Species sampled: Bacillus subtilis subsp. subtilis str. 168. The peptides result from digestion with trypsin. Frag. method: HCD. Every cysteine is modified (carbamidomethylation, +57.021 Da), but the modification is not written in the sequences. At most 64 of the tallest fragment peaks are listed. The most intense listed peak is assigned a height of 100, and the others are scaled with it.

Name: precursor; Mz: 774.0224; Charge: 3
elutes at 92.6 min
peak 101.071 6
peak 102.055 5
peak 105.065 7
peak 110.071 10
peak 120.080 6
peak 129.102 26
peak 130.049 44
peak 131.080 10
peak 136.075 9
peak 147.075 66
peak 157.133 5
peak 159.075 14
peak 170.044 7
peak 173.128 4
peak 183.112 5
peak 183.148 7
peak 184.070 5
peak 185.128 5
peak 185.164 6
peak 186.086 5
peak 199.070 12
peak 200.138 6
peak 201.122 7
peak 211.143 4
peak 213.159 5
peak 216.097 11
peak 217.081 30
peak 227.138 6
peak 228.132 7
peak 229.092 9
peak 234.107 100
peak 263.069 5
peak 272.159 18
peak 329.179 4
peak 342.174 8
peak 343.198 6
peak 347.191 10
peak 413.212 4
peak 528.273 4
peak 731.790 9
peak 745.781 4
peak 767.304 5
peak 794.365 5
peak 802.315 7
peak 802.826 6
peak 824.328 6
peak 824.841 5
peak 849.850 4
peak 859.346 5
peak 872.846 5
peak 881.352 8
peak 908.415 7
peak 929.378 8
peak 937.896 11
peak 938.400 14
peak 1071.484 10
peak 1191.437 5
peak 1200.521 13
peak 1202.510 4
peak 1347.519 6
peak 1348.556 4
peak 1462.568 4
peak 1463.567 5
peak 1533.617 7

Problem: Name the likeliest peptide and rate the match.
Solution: {"SAIANAEHNYEM(ox)DANNLVISQ": "99%"}

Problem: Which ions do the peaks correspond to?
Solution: 101.071 is imm. Q | 102.055 is imm. E | 110.071 is imm. H | 130.049 is y1-NH3 | 131.080 is a2 | 136.075 is imm. Y | 147.075 is y1 | 157.133 is internal AI-CO | 159.075 is b2 | 173.128 is internal IS-CO | 183.112 is internal IS-H2O | 185.128 is internal AI | 185.164 is internal LV-CO | 186.086 is internal AN | 200.138 is internal NL-CO | 201.122 is internal IS | 213.159 is internal LV | 216.097 is y2-H2O | 217.081 is y2-NH3 | 228.132 is internal NL | 229.092 is internal NN | 234.107 is y2 | 263.069 is internal M(ox)D | 272.159 is b3 | 329.179 is y3-H2O | 342.174 is internal NNL | 343.198 is b4 | 347.191 is y3 | 413.212 is internal ANNL | 528.273 is b6 | 731.790 is b13++ | 767.304 is b14++ | 794.365 is b8 | 824.328 is b15++ | 872.846 is b16-NH3++ | 881.352 is b16++ | 908.415 is b9 | 929.378 is b17-NH3++ | 937.896 is b17++ | 938.400 is b17++ iso1 | 1071.484 is b10 | 1200.521 is b11 | 1462.568 is b13 | 1463.567 is b13 iso1 | 1533.617 is b14

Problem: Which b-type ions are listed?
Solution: b2, b3, b4, b6, b8, b9, b10, b11, b13, b14, b15, b16 and b17.

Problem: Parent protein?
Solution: Large ribosomal subunit protein uL22 (rplV, P42060), residues 53 to 73.

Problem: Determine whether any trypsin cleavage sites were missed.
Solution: No missed cleavages.

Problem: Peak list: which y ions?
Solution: y1, y2 and y3.